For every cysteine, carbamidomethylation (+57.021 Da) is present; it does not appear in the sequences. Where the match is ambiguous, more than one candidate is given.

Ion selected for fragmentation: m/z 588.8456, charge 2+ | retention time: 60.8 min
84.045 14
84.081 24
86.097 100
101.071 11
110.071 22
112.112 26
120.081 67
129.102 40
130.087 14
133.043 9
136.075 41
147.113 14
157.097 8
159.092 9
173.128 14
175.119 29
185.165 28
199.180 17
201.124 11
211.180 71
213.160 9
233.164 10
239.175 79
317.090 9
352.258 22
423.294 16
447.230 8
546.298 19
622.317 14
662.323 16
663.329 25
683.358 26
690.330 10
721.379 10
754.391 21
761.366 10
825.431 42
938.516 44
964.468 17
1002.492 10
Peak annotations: 175.12 y1; 546.30 y5; 683.36 y6; 754.39 y7; 825.43 y8; 938.52 y9; 239.18 b2; 352.26 b3; 423.29 b4; 211.18 a2; 173.13 SL-CO internal; 201.12 SL internal; 86.10 immonium L/I; 110.07 immonium H
What it could be:
* (+26.02)-VLIAAHGNSLR (probable, 85%)
Mass error: -0.7 ppm
Backbone bonds with an ion: 6 of 10
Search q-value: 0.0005

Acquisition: The sample was sourced from Homo sapiens. Digest: trypsin. Acquisition was done on Q Exactive HF.